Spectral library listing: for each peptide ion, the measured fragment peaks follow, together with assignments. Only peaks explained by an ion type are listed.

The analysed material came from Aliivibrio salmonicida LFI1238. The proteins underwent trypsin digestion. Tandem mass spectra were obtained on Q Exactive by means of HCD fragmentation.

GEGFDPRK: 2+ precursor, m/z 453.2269
(70.066 74) immonium P, (84.045 99) immonium E-H2O
(84.081 232) immonium K-NH3, (101.108 10) immonium K
(102.055 127) immonium E, (112.087 21) immonium R-NH3
(120.081 290) immonium F, (129.102 202) y1-H2O
(130.086 57) y1-NH3, (147.113 74) y1
(159.076 720) a2, (169.061 18) b2-H2O
(177.102 221) internal-GF-CO, (187.071 504) b2
(205.097 94) internal-GF, (226.082 26) b3-H2O
(244.092 126) b3, (254.161 89) internal-PR
(263.103 32) internal-FD, (320.124 40) internal-GFD
(331.684 42) y5 2+, (360.195 229) y6 2+
(382.256 25) y3-H2O, (383.239 25) y3-NH3
(400.266 999) y3, (415.711 66) y7-H2O 2+
(424.716 27) y7 2+, (515.292 58) y4
(719.383 65) y6
Estimated confidence: 0.99

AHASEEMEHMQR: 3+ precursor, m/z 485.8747
(101.071 72) immonium Q, (102.055 227) immonium E
(104.053 92) immonium M, (110.071 999) immonium H
(112.087 52) immonium R-NH3, (158.092 53) y1-NH3
(175.119 247) y1, (181.108 180) a2
(209.103 545) b2, (280.140 67) b3
(286.140 81) y4 2+, (303.177 91) y2
(434.217 171) y3, (462.196 90) y11 3+
(571.277 166) y4, (588.741 63) y9 2+
(624.260 82) y10 2+, (700.318 116) y5
(831.358 70) y6
Estimated confidence: 0.99

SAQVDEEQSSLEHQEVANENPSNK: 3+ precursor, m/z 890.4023
(200.103 62) internal-AQ, (200.139 158) internal-QV-CO
(228.134 49) internal-QV, (244.093 53) internal-NE
(245.076 247) internal-DE, (259.092 45) internal-EE
(261.155 245) y2, (287.134 862) b3
(299.134 53) internal-NPS, (348.188 60) y3
(358.209 65) a4, (374.119 72) internal-DEE
(386.203 212) b4, (387.152 48) internal-EEQ
(427.230 68) y4-H2O, (445.240 999) y4
(501.225 44) b5, (559.284 156) y5
(688.320 67) y6, (802.369 155) y7
(848.398 83) y15 2+, (848.899 154) y15 2+ iso1
(873.406 325) y8, (972.473 189) y9
(1020.463 162) y18 2+, (1075.981 54) y19-H2O 2+
(1076.491 85) y19-H2O 2+ iso1, (1084.988 72) y19 2+
(1085.488 164) y19 2+ iso1, (1101.518 169) y10
(1133.978 118) y20-NH3 2+, (1142.502 596) y20 2+
(1183.515 61) y21-NH3 2+, (1192.037 240) y21 2+
(1229.575 175) y11, (1366.629 214) y12
(1495.675 59) y13, (1496.676 67) y13 iso1
Estimated confidence: 0.99

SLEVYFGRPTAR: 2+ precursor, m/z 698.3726
(102.055 90) immonium E, (112.087 112) immonium R-NH3
(120.081 85) immonium F, (136.076 171) immonium Y
(157.109 34) y1-H2O, (158.092 65) y1-NH3
(173.128 999) a2, (175.119 640) y1
(183.113 57) b2-H2O, (201.123 916) b2
(229.118 95) internal-EV, (235.144 59) internal-VY-CO
(243.134 55) internal-LE, (246.156 49) y2
(263.139 39) internal-VY, (312.155 26) b3-H2O
(329.193 39) y6 2+, (330.166 703) b3
(401.238 58) a4, (402.727 36) y7 2+
(427.228 53) y4-NH3, (429.234 145) b4
(444.256 348) y4, (484.260 89) y8 2+
(533.793 414) y9 2+, (583.331 27) y5-NH3
(592.298 31) b5, (598.314 93) y10 2+
(640.352 238) y6-NH3, (654.855 24) y11 2+
(657.377 34) y6, (689.368 86) prec-H2O 2+
(787.420 290) y7-NH3, (804.448 50) y7
(950.484 357) y8-NH3, (967.510 67) y8
(1066.584 24) y9, (1178.599 90) y10-NH3
(1193.631 84) a11, (1221.627 106) b11
Estimated confidence: 0.99